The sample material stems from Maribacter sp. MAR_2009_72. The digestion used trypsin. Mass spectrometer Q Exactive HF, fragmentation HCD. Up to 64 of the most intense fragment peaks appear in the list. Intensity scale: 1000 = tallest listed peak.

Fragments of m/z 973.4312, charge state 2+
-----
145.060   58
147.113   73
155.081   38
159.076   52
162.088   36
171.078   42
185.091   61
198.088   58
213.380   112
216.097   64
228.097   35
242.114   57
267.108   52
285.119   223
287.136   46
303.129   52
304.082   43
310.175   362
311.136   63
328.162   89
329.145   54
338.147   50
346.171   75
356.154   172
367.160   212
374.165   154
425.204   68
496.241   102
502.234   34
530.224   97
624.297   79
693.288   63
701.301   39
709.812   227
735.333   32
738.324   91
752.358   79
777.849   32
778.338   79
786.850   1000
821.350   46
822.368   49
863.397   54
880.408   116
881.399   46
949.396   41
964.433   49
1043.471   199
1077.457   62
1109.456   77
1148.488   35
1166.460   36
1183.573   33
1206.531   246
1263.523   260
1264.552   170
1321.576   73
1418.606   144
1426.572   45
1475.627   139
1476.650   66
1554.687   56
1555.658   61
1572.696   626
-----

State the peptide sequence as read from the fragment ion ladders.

The uncharged mass of the precursor at m/z 973.4312 (2+) is 1944.848 Da.

The y series is read from the C-terminus and starts from water plus a proton (19.018):
y1 147.113: +128.095 = K
y2 310.175: +163.062 = Y
y3 425.204: +115.029 = D
y4 496.241: +71.037 = A
y5 624.297: +128.056 = Q
y6 752.358: +128.061 = Q
y7 880.408: +128.050 = Q
y8 1043.471: +163.063 = Y
y9 1206.531: +163.060 = Y
y10 1321.576: +115.045 = D
y? 1572.696: +251.120 = a gap (could be H + N, in either order)
MH+ - last y ion: 373.16 = a gap that this step does not resolve

b fragments, read from the N-terminus, starting with one proton (1.007):
b2 159.076: +158.069 = a gap (could be A + S, or G + T, in either order)
b4 303.129: +144.053 = a gap (could be G + S, in either order)
b5 374.165: +71.036 = A

The steps fix [158.069][144.053]A[251.120]DYYQQQADYK, where a mass stands for residues that they leave open.

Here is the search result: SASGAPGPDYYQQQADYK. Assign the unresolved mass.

SA accounts for the 158.069 gap (calc. 158.069).
SG accounts for the 144.053 gap (calc. 144.053).
PGP accounts for the 251.120 gap (calc. 251.127).
Calculated mass 1944.849 Da; observed 1944.848 Da.

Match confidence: 0.99
Ions assigned:
mz,ion
147.11,y1
310.18,y2
425.20,y3
496.24,y4
624.30,y5
752.36,y6
880.41,y7
1043.47,y8
1206.53,y9
1321.58,y10
1418.61,y11
709.81,y11 2+
1475.63,y12
738.32,y12 2+
1572.70,y13
786.85,y13 2+
822.37,y14 2+
159.08,b2
303.13,b4
374.17,b5
735.33,y6-NH3
863.40,y7-NH3
701.30,y11-NH3 2+
1554.69,y13-H2O
1555.66,y13-NH3
777.85,y13-H2O 2+
778.34,y13-NH3 2+
228.10,b3-H2O
285.12,b4-H2O
356.15,b5-H2O
346.17,a5
964.43,p-H2O 2+
145.06,int SG
155.08,int PG
198.09,int ASG-H2O
216.10,int ASG
287.14,int ASGA
328.16,int QQA
367.16,int PGPD
530.22,int PGPDY
693.29,int PGPDYY